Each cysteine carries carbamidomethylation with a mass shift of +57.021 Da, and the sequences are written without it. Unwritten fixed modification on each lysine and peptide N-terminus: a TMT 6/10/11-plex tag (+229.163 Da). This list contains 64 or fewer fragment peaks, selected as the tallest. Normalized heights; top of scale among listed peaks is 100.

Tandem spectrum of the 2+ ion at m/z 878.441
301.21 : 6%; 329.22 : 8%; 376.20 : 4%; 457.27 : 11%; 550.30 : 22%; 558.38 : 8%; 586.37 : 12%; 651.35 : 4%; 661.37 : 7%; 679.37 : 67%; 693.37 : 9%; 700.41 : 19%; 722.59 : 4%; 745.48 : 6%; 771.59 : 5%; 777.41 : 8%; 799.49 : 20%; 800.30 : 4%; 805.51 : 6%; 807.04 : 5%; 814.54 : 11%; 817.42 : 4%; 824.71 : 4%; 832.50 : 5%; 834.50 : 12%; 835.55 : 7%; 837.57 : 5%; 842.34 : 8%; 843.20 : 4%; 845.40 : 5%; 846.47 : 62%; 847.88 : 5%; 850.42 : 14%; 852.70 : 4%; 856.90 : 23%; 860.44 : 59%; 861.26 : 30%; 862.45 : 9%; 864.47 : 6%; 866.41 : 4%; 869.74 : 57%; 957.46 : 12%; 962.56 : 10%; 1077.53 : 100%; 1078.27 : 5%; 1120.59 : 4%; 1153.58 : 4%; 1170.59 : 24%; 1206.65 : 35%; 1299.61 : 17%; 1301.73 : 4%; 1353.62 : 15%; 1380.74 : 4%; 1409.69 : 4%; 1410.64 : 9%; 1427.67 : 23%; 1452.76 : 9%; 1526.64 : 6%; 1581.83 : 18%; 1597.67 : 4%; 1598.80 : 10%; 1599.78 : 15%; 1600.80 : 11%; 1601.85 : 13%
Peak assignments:
a1	301.21
b1	329.22
b2	457.27
y4	550.30
a3	558.38
b3	586.37
y5-H2O	661.37
y5	679.37
b4	700.41
a5	771.59
y6-NH3	777.41
b5	799.49
b5 iso1	800.30
precursor-H2O++	869.74
y7	957.46
b6	962.56
b7	1077.53
y9-NH3	1153.58
y9	1170.59
b8	1206.65
y10	1299.61
b9	1353.62
y11-H2O	1409.69
y11-NH3	1410.64
y11	1427.67
b10	1452.76
b11	1581.83
Ranking:
1) VQENVYDEFVER (0.99)
Explained intensity: 57% | Bond coverage: 11 of 11 | Measured neutral mass: 1754.867 Da | Order not shown by the fragments: none

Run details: Species sampled: Mus musculus. The sample: strain: NIH3T3; material: cell lysate; extract: biotinylated 20(S)-hydroxycholesterol probe pulldown; method: TMT6plex labelling, real-time search. For digestion, trypsin was used. Acquired with CID fragmentation. The fragment scans are low resolution (about ±0.5 m/z).